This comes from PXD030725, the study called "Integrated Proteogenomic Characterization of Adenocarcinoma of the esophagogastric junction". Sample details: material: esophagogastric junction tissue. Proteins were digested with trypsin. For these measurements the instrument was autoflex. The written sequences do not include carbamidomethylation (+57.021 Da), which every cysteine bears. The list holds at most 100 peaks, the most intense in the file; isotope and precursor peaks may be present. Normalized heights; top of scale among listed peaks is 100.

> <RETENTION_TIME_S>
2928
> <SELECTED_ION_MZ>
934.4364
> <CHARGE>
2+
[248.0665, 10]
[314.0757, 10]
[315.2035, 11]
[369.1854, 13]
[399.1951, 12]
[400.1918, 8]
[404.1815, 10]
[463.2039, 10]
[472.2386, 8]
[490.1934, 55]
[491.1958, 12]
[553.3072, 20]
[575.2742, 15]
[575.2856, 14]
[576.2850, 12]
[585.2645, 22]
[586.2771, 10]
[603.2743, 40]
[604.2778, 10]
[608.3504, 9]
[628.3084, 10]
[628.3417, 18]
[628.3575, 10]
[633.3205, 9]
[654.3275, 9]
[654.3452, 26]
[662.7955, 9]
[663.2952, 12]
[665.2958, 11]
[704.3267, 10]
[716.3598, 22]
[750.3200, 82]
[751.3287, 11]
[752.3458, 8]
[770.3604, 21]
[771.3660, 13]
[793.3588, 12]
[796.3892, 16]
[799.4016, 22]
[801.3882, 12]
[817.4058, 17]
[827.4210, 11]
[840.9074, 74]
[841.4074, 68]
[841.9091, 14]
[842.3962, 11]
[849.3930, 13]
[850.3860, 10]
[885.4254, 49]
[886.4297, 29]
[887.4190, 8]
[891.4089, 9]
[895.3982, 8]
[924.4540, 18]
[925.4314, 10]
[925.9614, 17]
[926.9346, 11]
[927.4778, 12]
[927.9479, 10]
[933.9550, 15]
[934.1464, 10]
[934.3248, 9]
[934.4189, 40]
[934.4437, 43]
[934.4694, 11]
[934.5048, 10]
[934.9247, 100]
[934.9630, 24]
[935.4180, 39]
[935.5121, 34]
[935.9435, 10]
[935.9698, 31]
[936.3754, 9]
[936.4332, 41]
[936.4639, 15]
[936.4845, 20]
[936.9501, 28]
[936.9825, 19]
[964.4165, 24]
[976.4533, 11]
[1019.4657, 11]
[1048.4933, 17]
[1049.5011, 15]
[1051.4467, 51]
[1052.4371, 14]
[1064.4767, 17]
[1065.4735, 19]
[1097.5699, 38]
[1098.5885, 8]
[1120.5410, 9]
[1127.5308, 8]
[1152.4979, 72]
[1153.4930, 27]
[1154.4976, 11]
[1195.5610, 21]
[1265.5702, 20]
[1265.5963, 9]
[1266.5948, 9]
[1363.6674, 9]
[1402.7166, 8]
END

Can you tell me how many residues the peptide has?
Number of residues: 16.

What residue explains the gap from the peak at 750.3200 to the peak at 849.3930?
The observed gap, 99.0730, agrees with the residue mass of valine (V), 99.0684.

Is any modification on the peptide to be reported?
Modifications to report: none.

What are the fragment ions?
ion	m/z
y3 +NDR	404.18
y5 +QM	663.30
y6 +S	750.32
y7 +V	849.39
y8 +D	964.42
y9 +S	1051.45
y10 +T	1152.50
y11 +L	1265.57
b4	490.19
b5 +L	603.27
b6 +L	716.36
b7 +T	817.41
b9 +SD	1019.47
b5-H2O	585.26
b7-H2O	799.40
a5	575.29
precursor-H2O^2	925.43
b4+i	491.20
b5+i	604.28
y6+i	751.33
y10+i	1153.49
y10+2i	1154.50

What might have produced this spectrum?
ISCELLTSDVSQMNDR - 99%